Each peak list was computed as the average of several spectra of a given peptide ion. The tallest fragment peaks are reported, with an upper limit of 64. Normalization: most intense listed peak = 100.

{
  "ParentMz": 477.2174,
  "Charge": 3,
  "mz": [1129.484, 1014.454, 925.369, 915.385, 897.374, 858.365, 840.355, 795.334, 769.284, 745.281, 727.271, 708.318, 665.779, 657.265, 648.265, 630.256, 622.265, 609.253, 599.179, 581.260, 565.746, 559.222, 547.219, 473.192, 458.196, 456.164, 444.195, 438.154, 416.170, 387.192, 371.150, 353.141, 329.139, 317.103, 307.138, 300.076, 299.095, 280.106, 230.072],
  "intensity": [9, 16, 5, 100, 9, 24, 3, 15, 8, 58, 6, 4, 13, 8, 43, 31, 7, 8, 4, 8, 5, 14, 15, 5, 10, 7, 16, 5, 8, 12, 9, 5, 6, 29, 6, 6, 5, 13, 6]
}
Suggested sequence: VSNDVGLDADHC(cam)K
How sure: confident, 99%
Chemical formula: C57H92N18O23S | Explained intensity: 68% | Bond coverage: 11 of 12
Assigned peaks: 230.072 is internal-ND, 299.095 is internal-SND-H2O, 307.138 is y2, 317.103 is internal-SND, 329.139 is internal-NDV, 416.170 is b4, 444.195 is y3, 458.196 is y8++, 559.222 is y4, 622.265 is y11++, 630.256 is y5, 657.265 is y12-NH3++, 665.779 is y12++, 727.271 is y6-H2O, 745.281 is y6, 840.355 is y7-H2O, 858.365 is y7, 897.374 is y8-H2O, 915.385 is y8, 1014.454 is y9, 1129.484 is y10

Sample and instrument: The specimen is from Zea mays. Fragmentation was done with CID.